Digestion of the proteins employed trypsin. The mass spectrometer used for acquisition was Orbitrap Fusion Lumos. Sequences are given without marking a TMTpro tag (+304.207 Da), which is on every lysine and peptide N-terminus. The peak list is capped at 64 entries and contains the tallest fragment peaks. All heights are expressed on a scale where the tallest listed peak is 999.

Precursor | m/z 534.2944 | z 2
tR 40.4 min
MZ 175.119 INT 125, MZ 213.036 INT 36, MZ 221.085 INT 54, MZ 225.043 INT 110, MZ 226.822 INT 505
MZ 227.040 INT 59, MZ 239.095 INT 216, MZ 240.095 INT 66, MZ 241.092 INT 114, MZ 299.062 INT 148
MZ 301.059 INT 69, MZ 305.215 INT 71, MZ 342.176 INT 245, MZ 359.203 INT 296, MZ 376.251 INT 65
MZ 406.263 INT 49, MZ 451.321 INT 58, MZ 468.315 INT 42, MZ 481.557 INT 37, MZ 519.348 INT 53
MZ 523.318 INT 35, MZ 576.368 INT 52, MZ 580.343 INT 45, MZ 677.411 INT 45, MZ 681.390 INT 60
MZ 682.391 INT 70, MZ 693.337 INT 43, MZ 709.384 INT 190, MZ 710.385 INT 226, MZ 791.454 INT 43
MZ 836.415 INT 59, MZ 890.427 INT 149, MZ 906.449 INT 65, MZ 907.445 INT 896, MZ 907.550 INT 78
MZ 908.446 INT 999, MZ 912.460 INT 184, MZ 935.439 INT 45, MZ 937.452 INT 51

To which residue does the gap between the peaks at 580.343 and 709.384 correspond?
Observed difference: 129.041. Matching residue: glutamate (E). Residue mass: 129.043.

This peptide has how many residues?
It has 7 residues.

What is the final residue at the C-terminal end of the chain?
Arginine, written R.

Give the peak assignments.
y1 +R at 175.119, y3 +PS at 359.203, b1 +A at 376.251, b2 +F at 523.318, b3 +G at 580.343, b4 +E at 709.384, y3-NH3 at 342.176, a4 at 681.390, cleaved tag at 305.215

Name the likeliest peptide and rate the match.
AFGEPSR (95%)